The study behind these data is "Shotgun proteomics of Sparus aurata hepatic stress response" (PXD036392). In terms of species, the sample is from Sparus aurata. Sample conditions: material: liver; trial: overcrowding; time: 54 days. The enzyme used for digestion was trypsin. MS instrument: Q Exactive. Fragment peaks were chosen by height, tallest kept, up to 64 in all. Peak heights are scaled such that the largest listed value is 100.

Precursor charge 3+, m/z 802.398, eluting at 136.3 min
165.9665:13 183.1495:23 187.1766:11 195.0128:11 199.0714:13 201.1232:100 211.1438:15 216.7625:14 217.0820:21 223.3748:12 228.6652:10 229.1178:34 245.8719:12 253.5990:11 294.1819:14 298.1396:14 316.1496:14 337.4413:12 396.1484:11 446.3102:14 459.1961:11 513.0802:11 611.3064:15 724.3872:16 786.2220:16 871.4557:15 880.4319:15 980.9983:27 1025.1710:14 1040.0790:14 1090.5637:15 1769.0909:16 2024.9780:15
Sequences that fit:
1. DLSEPLIDHSEGQLFLSETFK, good
Formula: C108H165N25O37
Share of listed intensity explained: 55%
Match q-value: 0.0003
Protein match: Cysteine sulfinic acid decarboxylase (CSAD, A0A671XDK7)
Location: 42-62
Measured neutral mass: 2404.172 Da
Peak labels:
mz,ion
294.18,y2
611.31,y5
724.39,y6
871.46,y7
981.00,y17^2
229.12,b2
316.15,b3
298.14,b3-18
201.12,a2
183.15,int(PL-28)
199.07,int(SE-18)
211.14,int(PL)
217.08,int(SE)